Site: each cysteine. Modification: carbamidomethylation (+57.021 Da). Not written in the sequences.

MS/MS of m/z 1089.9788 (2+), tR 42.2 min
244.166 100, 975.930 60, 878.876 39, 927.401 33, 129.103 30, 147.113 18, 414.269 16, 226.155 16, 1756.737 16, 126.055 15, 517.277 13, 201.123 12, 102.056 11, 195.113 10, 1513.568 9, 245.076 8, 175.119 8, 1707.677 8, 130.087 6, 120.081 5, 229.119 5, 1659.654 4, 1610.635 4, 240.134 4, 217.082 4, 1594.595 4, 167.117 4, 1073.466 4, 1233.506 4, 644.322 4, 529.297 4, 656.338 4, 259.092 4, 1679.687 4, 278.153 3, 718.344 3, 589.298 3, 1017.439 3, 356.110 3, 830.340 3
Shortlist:
1. EVPPPPAEESEEEDDDGLPK (prob. 99%)
Formula: C92H139N21O40
Error: -2.6 ppm
Explained intensity: 81%
Order not shown by the fragments: E1-V2, P6-E9, S10-E11, E12-D14, G17-L18
Peak labels:
244.166 100 y2+, 975.930 60 y18++, 878.876 39 y16++, 927.401 33 y17++, 129.103 30 y1-H2O+, 147.113 18 y1+, 414.269 16 y4+, 226.155 16 y2-H2O+, 1756.737 16 y16+, 126.055 15 ?, 517.277 13 ?, 201.123 12 a2+, 102.056 11 a1+, 195.113 10 internal PP, 1513.568 9 ?, 245.076 8 internal ED, 175.119 8 ?, 1707.677 8 ?, 130.087 6 y1-NH3+, 120.081 5 ?, 229.119 5 b2+, 1659.654 4 ?, 1610.635 4 ?, 240.134 4 ?, 217.082 4 internal ES, 1594.595 4 ?, 167.117 4 internal PP-CO, 1073.466 4 ?, 1233.506 4 y11+, 644.322 4 y6+, 529.297 4 y5+, 656.338 4 ?, 259.092 4 internal EE, 1679.687 4 ?, 278.153 3 ?, 718.344 3 ?, 589.298 3 internal PPPPAE, 1017.439 3 y9+, 356.110 3 ?, 830.340 3 y15++

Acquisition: The sample originates from Homo sapiens. The sample: material: kidney tissue; method: LC-MS/MS, Q Exactive HF. The digestion used trypsin. Fragmentation by HCD.